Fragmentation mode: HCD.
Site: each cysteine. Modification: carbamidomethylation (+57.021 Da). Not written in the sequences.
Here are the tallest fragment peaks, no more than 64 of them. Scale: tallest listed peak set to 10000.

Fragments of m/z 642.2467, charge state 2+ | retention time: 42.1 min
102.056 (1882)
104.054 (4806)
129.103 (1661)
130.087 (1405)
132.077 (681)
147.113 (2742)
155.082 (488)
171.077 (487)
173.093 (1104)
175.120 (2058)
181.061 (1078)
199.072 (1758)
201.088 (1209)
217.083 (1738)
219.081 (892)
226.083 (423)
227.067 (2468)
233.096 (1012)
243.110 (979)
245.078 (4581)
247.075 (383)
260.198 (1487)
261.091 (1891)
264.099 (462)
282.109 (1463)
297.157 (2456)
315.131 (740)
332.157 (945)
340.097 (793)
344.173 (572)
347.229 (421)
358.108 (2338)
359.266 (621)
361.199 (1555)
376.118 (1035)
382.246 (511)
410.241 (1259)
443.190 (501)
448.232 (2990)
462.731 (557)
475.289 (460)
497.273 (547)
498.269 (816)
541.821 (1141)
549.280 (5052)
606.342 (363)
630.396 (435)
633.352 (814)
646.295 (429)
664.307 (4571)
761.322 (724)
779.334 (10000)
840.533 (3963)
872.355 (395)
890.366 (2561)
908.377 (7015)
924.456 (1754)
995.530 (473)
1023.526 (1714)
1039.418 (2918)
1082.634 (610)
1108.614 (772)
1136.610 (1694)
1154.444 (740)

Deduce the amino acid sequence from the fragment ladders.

Precursor (2+) at m/z 642.2467: neutral mass 1282.479 Da.

Reading the y ions from the C-terminus, with water plus a proton (19.018) as the start:
y1 175.120: +156.102 = R
y2 361.199: +186.079 = W
y3 448.232: +87.033 = S
y4 549.280: +101.048 = T
y5 664.307: +115.027 = D
y6 779.334: +115.027 = D
y7 908.377: +129.043 = E
y8 1039.418: +131.041 = M
y9 1154.444: +115.026 = D
Last y -> MH+ (whole peptide): 129.04 = E

Here is the b series, read from the N-terminus and starting from a proton (1.007):
b2 245.078: +244.071 = possibly D + E, or M(+15.99) + P (order not shown)
b3 376.118: +131.040 = M

With a calculated mass of 1282.477 Da, EDMEDDTSWR is the matched peptide.

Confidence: almost certain
Identified fragments: 102.06 (a1+); 104.05 (imm M); 175.12 (y1+); 217.08 (a2+); 219.08 (int(DM-CO)); 227.07 (b2-H2O+); 233.10 (int(ME-CO)); 245.08 (b2+); 247.08 (int(DM)); 261.09 (int(ME)); 344.17 (y2-NH3+); 358.11 (b3-H2O+); 361.20 (y2+); 376.12 (b3+); 448.23 (y3+); 549.28 (y4+); 646.30 (y5-H2O+); 664.31 (y5+); 761.32 (y6-H2O+); 779.33 (y6+); 890.37 (y7-H2O+); 908.38 (y7+); 1039.42 (y8+); 1154.44 (y9+)